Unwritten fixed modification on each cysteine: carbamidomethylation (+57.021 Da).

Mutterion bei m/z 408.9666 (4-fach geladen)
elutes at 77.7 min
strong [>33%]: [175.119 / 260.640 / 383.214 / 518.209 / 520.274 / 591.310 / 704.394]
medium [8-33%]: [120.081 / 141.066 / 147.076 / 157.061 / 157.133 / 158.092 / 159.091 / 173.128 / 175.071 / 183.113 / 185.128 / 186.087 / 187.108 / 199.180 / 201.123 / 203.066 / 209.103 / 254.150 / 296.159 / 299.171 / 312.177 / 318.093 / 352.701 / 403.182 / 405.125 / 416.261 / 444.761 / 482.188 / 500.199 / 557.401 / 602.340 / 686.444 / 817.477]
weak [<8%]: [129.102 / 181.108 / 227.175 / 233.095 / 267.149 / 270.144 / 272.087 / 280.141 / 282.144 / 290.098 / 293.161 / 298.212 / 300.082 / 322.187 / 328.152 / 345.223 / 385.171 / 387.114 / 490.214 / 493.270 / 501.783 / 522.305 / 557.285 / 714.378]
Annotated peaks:
| m/z | ion |
|---|---|
| 147.076 | int SS-CO |
| 157.061 | int SS-H2O |
| 157.133 | int AL-CO |
| 158.092 | y1-NH3 |
| 173.128 | a2 |
| 175.071 | int SS |
| 175.119 | y1 |
| 181.108 | int AH-CO |
| 183.113 | b2-H2O |
| 185.128 | int AL |
| 186.087 | int NA |
| 199.180 | int LI-CO |
| 201.123 | b2 |
| 203.066 | int SD |
| 209.103 | int AH |
| 227.175 | int LI |
| 260.640 | y4 2+ |
| 270.144 | b3-H2O |
| 272.087 | int SSD-H2O |
| 280.141 | int AHA |
| 290.098 | int SSD |
| 296.159 | y5 2+ |
| 298.212 | int ALI |
| 299.171 | int LNA |
| 300.082 | int SDD-H2O |
| 312.177 | y2 |
| 318.093 | int SDD |
| 322.187 | int IAH |
| 352.701 | y6 2+ |
| 383.214 | y3 |
| 385.171 | b4-H2O |
| 403.182 | b4 |
| 405.125 | int SSDD |
| 444.761 | y8 2+ |
| 490.214 | a5 |
| 493.270 | y9-NH3 2+ |
| 500.199 | b5-H2O |
| 501.783 | y9 2+ |
| 518.209 | b5 |
| 520.274 | y4 |
| 591.310 | y5 |
| 704.394 | y6 |
| 817.477 | y7 |
Shortlist:
1. LSSDDLNALIAHAHR: very strong
Chemical formula: C69H113N23O23 | Theoretical neutral mass: 1631.8380 Da | Precursor error: -0.4 ppm | Backbone bonds with an ion: 12 of 14 | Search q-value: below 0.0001 | From protein: MICOS complex subunit MIC60 (immt, A0A8C4DWH4) | Taxon: Dicentrarchus labrax | Neutral mass: 1631.837 Da | Stretches of unproven order: L1-S2, S3-D4

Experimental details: Sample origin: Dicentrarchus labrax. Conditions of this sample: material: liver; time: 85 days of feeding. Protease used: trypsin. Analysis was carried out on Q Exactive.